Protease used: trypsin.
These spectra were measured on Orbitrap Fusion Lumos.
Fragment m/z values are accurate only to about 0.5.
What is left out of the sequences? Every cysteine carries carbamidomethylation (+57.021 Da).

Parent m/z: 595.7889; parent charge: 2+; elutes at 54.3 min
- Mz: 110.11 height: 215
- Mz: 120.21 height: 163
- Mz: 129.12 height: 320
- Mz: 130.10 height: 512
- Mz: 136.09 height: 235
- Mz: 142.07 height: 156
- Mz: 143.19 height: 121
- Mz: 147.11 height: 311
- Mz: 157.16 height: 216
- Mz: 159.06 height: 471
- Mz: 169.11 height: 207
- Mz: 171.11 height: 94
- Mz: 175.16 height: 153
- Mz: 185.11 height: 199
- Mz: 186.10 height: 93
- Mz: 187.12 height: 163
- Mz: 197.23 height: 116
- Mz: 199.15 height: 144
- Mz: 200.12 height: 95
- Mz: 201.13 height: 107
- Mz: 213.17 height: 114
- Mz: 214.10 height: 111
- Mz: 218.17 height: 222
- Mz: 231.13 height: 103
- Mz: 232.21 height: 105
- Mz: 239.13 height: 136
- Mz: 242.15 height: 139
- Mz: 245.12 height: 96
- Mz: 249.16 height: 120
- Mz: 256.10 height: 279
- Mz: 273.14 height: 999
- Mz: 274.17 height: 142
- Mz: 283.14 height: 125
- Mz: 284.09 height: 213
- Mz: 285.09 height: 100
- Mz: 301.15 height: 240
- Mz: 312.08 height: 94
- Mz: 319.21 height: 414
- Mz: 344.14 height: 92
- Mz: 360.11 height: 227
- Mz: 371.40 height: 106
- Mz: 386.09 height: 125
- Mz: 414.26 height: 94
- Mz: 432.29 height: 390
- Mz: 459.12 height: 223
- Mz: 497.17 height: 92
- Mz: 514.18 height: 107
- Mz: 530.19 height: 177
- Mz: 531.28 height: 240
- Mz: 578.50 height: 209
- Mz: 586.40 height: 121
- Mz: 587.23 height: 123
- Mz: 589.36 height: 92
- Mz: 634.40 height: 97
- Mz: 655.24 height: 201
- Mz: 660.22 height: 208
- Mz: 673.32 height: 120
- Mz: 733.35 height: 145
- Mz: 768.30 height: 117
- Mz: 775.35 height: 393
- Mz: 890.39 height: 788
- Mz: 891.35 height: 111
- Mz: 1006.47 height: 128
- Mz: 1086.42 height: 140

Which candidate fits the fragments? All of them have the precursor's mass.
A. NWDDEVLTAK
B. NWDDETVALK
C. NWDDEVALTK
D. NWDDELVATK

A, that is, NWDDEVLTAK. Series b and y, matched ions: 9 for A, 6 for B, 7 for C and 7 for D.

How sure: very strong
Annotated peaks: 147.11: y1 | 218.17: y2 | 319.21: y3 | 432.29: y4 | 775.35: y7 | 890.39: y8 | 301.15: b2 | 660.22: b5 | 129.12: y1-H2O | 130.10: y1-NH3 | 201.13: y2-NH3 | 414.26: y4-H2O | 283.14: b2-H2O | 284.09: b2-NH3 | 514.18: b4-NH3 | 273.14: a2 | 531.28: b4 or y5 | 159.06: Imm-W | 891.35: y8 iso1